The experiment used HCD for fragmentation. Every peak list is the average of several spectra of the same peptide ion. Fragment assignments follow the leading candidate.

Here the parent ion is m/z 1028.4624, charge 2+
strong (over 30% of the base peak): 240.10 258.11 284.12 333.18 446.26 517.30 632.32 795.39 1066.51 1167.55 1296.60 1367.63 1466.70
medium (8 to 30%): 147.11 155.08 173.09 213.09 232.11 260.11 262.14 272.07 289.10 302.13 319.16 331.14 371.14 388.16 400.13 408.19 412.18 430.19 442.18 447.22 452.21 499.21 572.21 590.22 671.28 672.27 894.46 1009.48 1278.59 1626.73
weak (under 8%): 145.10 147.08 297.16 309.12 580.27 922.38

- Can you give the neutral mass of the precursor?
  With 1.00728 as the proton mass, (m/z − 1.00728) × 2 = 2054.910 Da.

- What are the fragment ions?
  y1 +K: 147.11
y2 +D: 262.14
y3 +A: 333.18
y4 +L: 446.26
y5 +A: 517.30
y6 +D: 632.32
y7 +Y: 795.39
y8 +V: 894.46
y9 +D: 1009.48
y10 +G: 1066.51
y11 +T: 1167.55
y12 +E: 1296.60
y13 +A: 1367.63
y14 +V: 1466.70
y15 +C[Carbamidomethyl]: 1626.73
b2 +AT: 173.09
b3 +E: 302.13
b4 +Q: 430.19
b5 +C[Carbamidomethyl]: 590.22
y12-H2O: 1278.59
b2-H2O: 155.08
b3-H2O: 284.12
b4-H2O: 412.18
b5-H2O: 572.21
b6-H2O: 671.28
a2: 145.10
int C[Carbamidomethyl]V-CO: 232.11
int EQ-H2O: 240.10
int EQ: 258.11
int C[Carbamidomethyl]V: 260.11
int QC[Carbamidomethyl]: 289.10
int C[Carbamidomethyl]VA: 331.14
int QC[Carbamidomethyl]V: 388.16
b6-H2O isotope: 672.27

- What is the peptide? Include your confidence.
  ATEQC[Carbamidomethyl]VAETGDVYDALADK (confidence 0.99)

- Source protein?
  Putative dehydratase subunit YjiM (yjiM, P39384), residues 278 to 296.

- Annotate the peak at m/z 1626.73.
  Identity of m/z 1626.73: y15 - the last 15 residues (CVAETGDVYDALADK), charge 1+.

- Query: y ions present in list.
  y1, y2, y3, y4, y5, y6, y7, y8, y9, y10, y11, y12, y13, y14 and y15.

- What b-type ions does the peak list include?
  b2, b3, b4 and b5.